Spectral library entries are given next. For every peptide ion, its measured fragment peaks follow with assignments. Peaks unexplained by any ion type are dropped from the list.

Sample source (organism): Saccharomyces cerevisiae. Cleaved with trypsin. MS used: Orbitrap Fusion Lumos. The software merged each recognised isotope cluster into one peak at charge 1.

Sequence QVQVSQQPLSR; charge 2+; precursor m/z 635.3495
187.1081 2 int(VS)
200.1391 34 a2+
210.1233 13 b2-H2O+
211.1076 9 b2-NH3+
216.0975 2 int(SQ)
228.1339 14 b2+
262.1510 5 y2+
297.1561 2 int(QVS-H2O)
315.1665 2 int(QVS)
338.1823 15 b3-H2O+
339.1661 38 b3-NH3+
344.1540 2 int(SQQ)
356.1934 12 b3+
375.2338 2 y3+
437.2509 6 b4-H2O+
438.2351 7 b4-NH3+
455.2617 7 b4+
472.2880 35 y4+
525.2679 2 b5-NH3+
582.3364 2 y5-H2O+
583.3188 3 y5-NH3+
600.3474 14 y5+
711.3764 2 y6-NH3+
728.4053 20 y6+
780.4003 3 b7-H2O+
797.4281 4 y7-H2O+
798.4114 5 b7+
815.4380 100 y7+
914.5063 57 y8+
1024.5541 13 y9-H2O+
1025.5421 11 y9-NH3+
1042.5657 87 y9+
1141.6268 2 y10+
Confidence in the match: 99%